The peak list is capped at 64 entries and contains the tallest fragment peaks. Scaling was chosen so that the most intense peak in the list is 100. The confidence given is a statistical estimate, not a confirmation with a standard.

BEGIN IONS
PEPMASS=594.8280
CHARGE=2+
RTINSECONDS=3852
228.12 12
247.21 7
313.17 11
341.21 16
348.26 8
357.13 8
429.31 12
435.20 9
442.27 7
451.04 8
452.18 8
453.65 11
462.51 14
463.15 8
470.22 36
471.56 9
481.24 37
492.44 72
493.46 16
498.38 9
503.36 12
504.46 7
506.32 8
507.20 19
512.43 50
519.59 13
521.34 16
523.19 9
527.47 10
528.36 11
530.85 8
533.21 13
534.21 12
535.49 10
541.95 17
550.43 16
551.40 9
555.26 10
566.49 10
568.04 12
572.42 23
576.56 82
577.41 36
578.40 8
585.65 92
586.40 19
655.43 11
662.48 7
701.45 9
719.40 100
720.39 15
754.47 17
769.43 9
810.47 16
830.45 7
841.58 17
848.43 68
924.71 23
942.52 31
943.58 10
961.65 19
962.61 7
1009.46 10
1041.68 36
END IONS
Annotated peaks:
ion	m/z
y2	247.21
y3	348.26
y4	435.20
y6	662.48
y7	719.40
y8	848.43
y9	961.65
y9++	481.24
y10++	530.85
b3	228.12
b4	341.21
b5	470.22
b7	655.43
b8	754.47
b9	841.58
b10	942.52
b11	1041.68
y8-H2O	830.45
a4	313.17
a5	442.27
prec-H2O++	585.65
y7 iso1	720.39
b10 iso1	943.58
y9 iso1	962.61
Proposed peptide: AGVIEGKVSTVE 99%
Mods: none; Calculated mass: 1187.6398 Da; Matched intensity: 47%; Bond coverage: 10 of 11; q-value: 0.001; Measured neutral mass: 1187.641 Da; Peptide ends: one end was not made by the enzyme; Order taken from the database: A1-G2

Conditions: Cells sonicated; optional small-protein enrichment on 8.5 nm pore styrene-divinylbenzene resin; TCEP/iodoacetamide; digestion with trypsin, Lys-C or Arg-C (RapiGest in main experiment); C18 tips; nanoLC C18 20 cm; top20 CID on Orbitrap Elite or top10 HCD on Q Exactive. The sample: organism: Bacillus subtilis; strain: 168 trp+; material: cells; extract: Arg-C digest; method: LTQ Orbitrap Elite, CID. Protease: trypsin. Acquired with CID fragmentation. Fragment m/z values are accurate only to about 0.5.